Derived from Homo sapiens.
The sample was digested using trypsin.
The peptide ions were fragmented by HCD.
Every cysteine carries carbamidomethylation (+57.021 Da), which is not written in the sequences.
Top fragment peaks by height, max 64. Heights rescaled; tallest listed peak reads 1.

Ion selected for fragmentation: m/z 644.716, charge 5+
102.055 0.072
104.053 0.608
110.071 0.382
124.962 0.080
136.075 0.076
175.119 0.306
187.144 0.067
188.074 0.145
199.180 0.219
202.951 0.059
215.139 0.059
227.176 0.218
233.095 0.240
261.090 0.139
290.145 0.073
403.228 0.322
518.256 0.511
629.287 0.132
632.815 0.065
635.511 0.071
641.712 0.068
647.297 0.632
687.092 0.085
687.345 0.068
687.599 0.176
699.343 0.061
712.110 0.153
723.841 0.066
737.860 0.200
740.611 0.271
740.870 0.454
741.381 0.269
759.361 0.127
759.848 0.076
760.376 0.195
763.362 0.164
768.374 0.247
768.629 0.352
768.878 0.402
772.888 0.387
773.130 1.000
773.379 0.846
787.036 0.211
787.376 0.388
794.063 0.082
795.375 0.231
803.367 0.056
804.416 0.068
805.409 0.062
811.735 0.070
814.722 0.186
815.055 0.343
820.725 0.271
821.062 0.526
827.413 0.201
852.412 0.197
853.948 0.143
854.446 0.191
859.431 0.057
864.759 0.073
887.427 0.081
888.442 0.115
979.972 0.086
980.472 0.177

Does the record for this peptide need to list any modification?
No reportable modification.

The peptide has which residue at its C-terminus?
Arginine, written R.

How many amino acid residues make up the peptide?
Peptide length = 31 residues.

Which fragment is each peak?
{"647.297": "y5", "104.053": "imm(M)", "821.062": "b25³⁺ iso1", "518.256": "y4", "787.376": "b24³⁺ iso1", "110.071": "imm(H)", "403.228": "y3", "175.119": "y1", "820.725": "b25³⁺", "233.095": "a2", "795.375": "y16²⁺", "787.036": "b24³⁺", "827.413": "y25³⁺", "737.860": "y15²⁺", "760.376": "y6", "980.472": "y20²⁺ iso1", "763.362": "b23³⁺", "261.090": "b2", "629.287": "y5-H2O", "759.361": "b14²⁺", "979.972": "y20²⁺", "887.427": "y18²⁺", "290.145": "y2", "102.055": "imm(E)", "723.841": "b13²⁺", "699.343": "y21³⁺"}

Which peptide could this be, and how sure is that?
MEDVHQTLVAHGQALDAGRGGSGATLEDLDR
Estimated probability: 99%
Next best: none

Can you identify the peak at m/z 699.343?
The signal at m/z 699.343 is annotated y21³⁺: the last 21 residues (HGQALDAGRGGSGATLEDLDR), charge 3+.

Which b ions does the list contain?
b2, b13, b14, b23, b24 and b25.